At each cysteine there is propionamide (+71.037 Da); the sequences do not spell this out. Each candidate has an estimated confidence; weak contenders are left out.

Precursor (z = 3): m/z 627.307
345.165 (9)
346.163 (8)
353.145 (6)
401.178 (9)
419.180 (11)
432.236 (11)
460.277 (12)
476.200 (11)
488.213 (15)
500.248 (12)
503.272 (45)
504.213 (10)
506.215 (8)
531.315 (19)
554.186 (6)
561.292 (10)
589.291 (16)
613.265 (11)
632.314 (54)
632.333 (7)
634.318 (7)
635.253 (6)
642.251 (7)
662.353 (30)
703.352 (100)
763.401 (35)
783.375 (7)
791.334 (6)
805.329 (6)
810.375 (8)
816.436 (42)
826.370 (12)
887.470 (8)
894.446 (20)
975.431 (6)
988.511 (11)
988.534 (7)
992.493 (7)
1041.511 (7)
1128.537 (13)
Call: AVCMLSN(deam)TTAIAEAWAR
Certainty: 0.95
Alternative assignments: none in contention
Monoisotopic mass: 1878.8968 Da; Intensity explained: 53%; Stretches of unproven order: A1-C3, S6-N7, W15-R17
Peak labels: 432.236 -> y3; 503.272 -> y4; 632.314 -> y5; 703.352 -> y6; 816.436 -> y7; 887.470 -> y8; 988.511 -> y9; 345.165 -> b3; 476.200 -> b4; 589.291 -> b5; 791.334 -> b7; 975.431 -> b9-H2O; 561.292 -> a5; 419.180 -> CML internal

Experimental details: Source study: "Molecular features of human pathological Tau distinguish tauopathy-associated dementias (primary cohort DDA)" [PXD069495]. This one is from Homo sapiens. The sample: material: cerebral cortex; clinical group: chronic traumatic encephalopathy; extract: sarkosyl-insoluble fraction. Protein digestion was performed with trypsin. Instrument of acquisition: timsTOF Pro.